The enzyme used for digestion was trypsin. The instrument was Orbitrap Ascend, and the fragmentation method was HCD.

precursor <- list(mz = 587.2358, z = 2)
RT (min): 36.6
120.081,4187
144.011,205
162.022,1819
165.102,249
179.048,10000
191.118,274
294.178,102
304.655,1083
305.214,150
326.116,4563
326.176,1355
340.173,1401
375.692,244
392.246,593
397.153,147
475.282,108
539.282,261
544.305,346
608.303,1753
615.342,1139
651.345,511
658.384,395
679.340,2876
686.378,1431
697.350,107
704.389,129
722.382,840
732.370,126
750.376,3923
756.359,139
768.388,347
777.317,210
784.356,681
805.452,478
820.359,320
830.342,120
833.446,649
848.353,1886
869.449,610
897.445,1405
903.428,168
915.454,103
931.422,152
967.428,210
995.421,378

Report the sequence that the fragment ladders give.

Precursor m/z 587.2358 at 2+ works out to 1172.457 Da neutral mass.

The y-ion series, read from the C-terminus, with a start of 19.018 (water plus a proton):
y1 179.048: +160.030 = C(+57.02)
y2 326.116: +147.068 = F
y3 397.153: +71.037 = A
Intact peptide (MH+) less the final y ion: 776.31 = a gap (residues unknown)

The b series is read from the N-terminus and starts from a proton (1.007):
b1 392.246: +391.239 = S with the terminal +304.21
b2 539.282: +147.036 = M(+15.99)
b? 777.317: +238.035 = a gap (residues unknown)
b? 848.353: +71.036 = A
b? 995.421: +147.068 = F
From the last b ion to the whole peptide (MH+ - H2O): 160.03 = C(+57.02)

That gives [TMTpro]-SM[Oxidation]{238.035}AFC[Carbamidomethyl]; these steps do not settle the rest.

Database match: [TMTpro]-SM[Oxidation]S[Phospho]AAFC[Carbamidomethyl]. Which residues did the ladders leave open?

Gap 238.035 -> S[Phospho]A (238.035)
Its calculated mass is 1172.457 Da, and the precursor gives 1172.457.

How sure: 99%
Ions assigned: imm. F (120.081), y1 (179.048), tag ion (305.214), y2 (326.116), b1 (392.246), y3 (397.153), b2-CH4SO (475.282), b2 (539.282), b3-H3PO4 (608.303), b4-H3PO4 (679.340), b5-H3PO4 (750.376), b4 (777.317), b5-CH4SO (784.356), a5 (820.359), b5-H2O (830.342), b5 (848.353), b6-H3PO4 (897.445), b6-CH4SO (931.422), a6 (967.428), b6 (995.421)